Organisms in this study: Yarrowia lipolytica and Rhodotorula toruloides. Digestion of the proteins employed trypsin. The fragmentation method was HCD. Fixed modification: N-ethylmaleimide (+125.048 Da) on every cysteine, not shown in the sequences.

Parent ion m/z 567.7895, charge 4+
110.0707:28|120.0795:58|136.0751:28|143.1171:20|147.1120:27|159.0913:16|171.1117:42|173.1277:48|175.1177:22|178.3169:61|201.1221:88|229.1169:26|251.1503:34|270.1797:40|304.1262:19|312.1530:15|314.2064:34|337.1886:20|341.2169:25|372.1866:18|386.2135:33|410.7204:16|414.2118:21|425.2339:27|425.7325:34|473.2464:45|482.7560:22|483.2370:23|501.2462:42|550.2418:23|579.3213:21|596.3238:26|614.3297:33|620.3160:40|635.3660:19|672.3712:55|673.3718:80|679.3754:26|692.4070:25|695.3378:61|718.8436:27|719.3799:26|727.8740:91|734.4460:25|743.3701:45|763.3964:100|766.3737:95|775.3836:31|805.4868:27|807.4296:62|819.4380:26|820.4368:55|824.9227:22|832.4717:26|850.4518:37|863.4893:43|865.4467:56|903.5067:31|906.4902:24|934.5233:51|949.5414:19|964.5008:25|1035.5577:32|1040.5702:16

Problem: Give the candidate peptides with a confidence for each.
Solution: {"HLYSLEAGDEIHALVFSPNR": "high"}

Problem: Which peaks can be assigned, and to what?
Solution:
* 110.0707 = H immonium
* 120.0795 = F immonium
* 136.0751 = Y immonium
* 173.1277 = int(SL-28)
* 175.1177 = y1
* 201.1221 = int(SL)
* 251.1503 = b2
* 372.1866 = b6^2
* 386.2135 = y3
* 414.2118 = b3
* 473.2464 = y4
* 483.2370 = b4-18
* 501.2462 = b4
* 596.3238 = b5-18
* 614.3297 = b5
* 620.3160 = y5
* 718.8436 = b13^2
* 719.3799 = y6
* 727.8740 = y13^2
* 743.3701 = b6
* 763.3964 = y14^2
* 766.3737 = b14-18^2
* 775.3836 = b14^2
* 824.9227 = b15^2
* 832.4717 = y7
* 903.5067 = y8
* 1040.5702 = y9

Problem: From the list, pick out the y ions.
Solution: y1, y3, y4, y5, y6, y7, y8, y9, y13 and y14.